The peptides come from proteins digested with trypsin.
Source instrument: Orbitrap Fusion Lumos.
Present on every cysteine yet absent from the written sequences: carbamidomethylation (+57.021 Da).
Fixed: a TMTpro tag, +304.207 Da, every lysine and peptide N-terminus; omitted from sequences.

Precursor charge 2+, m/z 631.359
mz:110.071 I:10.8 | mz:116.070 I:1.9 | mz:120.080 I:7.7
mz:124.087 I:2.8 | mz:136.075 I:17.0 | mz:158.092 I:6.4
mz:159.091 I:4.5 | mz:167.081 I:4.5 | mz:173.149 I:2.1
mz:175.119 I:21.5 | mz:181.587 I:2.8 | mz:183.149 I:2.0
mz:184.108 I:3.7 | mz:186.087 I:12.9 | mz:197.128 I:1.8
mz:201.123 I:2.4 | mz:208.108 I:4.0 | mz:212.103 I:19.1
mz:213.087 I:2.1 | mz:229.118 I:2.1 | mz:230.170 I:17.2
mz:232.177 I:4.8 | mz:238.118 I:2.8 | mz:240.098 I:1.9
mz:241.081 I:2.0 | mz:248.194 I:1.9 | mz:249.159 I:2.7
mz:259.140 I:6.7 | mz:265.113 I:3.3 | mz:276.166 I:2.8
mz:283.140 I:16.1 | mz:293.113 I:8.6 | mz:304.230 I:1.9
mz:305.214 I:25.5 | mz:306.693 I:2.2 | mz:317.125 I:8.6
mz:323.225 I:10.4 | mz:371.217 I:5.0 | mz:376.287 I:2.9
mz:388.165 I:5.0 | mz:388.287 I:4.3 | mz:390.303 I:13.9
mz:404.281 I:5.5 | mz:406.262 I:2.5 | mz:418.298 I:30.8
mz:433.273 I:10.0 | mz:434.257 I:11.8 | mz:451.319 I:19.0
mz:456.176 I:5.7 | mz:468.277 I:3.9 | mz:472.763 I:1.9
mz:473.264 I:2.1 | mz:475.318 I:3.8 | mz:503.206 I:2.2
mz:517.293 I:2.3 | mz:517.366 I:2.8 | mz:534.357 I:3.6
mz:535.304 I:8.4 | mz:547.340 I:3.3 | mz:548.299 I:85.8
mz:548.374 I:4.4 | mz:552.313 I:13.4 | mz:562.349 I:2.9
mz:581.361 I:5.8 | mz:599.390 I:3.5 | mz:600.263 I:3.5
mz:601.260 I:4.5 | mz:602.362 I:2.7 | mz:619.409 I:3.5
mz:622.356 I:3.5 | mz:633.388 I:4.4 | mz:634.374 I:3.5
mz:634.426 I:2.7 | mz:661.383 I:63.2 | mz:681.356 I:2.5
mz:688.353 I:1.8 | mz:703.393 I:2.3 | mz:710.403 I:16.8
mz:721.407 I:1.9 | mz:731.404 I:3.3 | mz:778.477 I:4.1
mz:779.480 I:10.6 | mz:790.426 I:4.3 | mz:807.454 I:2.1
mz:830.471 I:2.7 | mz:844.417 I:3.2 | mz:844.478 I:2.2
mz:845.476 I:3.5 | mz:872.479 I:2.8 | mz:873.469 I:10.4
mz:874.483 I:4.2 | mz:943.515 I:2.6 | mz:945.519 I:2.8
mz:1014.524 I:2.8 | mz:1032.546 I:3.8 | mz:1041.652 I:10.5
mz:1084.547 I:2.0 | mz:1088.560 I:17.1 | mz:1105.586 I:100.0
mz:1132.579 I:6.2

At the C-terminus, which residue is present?
Residue: arginine (R).

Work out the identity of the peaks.
* 175.119 = y1
* 276.166 = y2
* 552.313 = y4
* 681.356 = y5
* 844.417 = y6
* 418.298 = b1
* 581.361 = b2
* 710.403 = b3
* 873.469 = b4
* 158.092 = y1-NH3
* 259.140 = y2-NH3
* 390.303 = a1
* 845.476 = a4
* 622.356 = precursor-H2O²⁺
* 136.075 = Imm-Y
* 305.214 = tag ion

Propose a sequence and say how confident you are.
LYEYITR
Confidence in the match: 0.99
Competing matches: none close